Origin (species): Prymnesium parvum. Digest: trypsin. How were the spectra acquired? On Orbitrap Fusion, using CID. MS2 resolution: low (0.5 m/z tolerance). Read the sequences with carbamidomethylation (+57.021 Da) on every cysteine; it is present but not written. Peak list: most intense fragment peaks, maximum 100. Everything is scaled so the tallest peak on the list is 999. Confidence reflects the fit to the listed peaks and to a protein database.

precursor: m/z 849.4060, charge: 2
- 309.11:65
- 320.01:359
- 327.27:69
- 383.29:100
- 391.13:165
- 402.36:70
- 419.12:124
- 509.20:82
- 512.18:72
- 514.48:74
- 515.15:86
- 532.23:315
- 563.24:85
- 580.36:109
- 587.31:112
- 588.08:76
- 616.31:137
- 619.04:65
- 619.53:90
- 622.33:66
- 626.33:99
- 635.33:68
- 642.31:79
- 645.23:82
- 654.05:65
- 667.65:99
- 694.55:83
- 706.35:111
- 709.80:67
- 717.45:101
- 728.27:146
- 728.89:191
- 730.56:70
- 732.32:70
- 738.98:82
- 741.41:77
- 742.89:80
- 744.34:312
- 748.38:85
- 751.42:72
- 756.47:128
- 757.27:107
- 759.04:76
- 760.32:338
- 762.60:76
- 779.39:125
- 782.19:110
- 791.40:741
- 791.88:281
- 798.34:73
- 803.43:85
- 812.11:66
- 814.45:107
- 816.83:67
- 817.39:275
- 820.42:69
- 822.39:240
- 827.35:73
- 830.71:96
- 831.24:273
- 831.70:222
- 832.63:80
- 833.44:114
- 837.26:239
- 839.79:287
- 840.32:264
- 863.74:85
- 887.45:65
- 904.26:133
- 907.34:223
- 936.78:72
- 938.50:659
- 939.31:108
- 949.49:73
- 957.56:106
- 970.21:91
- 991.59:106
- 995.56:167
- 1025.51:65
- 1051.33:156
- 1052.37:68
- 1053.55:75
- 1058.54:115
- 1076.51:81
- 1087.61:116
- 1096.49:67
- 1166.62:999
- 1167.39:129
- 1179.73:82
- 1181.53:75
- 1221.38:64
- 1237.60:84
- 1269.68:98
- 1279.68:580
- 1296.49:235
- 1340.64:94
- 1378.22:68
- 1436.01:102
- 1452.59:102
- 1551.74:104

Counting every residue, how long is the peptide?
Residue count: 15.

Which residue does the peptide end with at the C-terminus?
K (lysine).

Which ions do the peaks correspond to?
402.36 = y4 | 791.40 = y7 | 938.50 = y8 | 1166.62 = y10 | 1279.68 = y11 | 320.01 = b3 | 419.12 = b4 | 532.23 = b5 | 760.32 = b7 | 907.34 = b8 | 1296.49 = b11 | 1452.59 = b13 | 1551.74 = b14 | 327.27 = y3-H2O | 391.13 = a4 | 732.32 = a7 | 840.32 = precursor-H2O²⁺ | 939.31 = y8 isotope

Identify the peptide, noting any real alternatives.
* M(ox)GDVIDIM(ox)PYEGVVK 0.99